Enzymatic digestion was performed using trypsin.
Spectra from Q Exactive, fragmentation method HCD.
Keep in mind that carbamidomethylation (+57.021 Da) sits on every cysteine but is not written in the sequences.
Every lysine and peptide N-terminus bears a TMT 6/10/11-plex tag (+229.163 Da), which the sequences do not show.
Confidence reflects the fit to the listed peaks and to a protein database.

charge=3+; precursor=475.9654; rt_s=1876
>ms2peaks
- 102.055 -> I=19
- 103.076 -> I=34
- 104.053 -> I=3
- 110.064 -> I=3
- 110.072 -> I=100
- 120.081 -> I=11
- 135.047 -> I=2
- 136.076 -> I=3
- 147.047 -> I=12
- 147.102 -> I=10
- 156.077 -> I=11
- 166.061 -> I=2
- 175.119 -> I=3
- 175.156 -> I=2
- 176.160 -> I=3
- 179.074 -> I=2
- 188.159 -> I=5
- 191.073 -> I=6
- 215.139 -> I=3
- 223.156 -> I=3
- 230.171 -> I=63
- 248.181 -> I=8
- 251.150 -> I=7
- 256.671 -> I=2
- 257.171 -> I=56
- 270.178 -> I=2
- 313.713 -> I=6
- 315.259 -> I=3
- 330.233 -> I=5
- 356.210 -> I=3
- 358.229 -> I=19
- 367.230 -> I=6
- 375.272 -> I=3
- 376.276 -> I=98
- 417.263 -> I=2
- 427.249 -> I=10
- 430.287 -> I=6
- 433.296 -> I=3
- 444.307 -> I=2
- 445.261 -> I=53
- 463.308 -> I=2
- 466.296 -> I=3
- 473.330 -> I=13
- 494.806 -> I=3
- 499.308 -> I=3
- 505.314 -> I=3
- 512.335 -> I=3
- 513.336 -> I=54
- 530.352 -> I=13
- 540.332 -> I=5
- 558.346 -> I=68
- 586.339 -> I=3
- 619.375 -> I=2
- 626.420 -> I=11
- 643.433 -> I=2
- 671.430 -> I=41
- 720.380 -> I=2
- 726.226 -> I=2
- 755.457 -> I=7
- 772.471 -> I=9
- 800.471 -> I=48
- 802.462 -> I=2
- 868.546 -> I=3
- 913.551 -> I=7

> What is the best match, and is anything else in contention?
1. QSLLELHK	firm

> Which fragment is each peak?
  102.055 E immonium
  110.072 H immonium
  223.156 internal LH-CO
  230.171 tag ion
  251.150 internal LH
  257.171 y2^2+
  313.713 y3^2+
  330.233 a1
  358.229 b1
  376.276 y1
  417.263 a2
  427.249 b2-H2O
  445.261 b2
  513.336 y2
  530.352 a3
  540.332 b3-H2O
  558.346 b3
  626.420 y3
  643.433 a4
  671.430 b4
  755.457 y4
  800.471 b5
  868.546 y5
  913.551 b6

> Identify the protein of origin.
Ferritin heavy chain (FTH1, P02794), residues 113 to 120.

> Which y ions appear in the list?
y1, y2, y3, y4 and y5.

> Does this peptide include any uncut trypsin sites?
Zero.

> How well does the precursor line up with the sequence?
With a calculated m/z of 475.9658, the error comes to -0.9 ppm.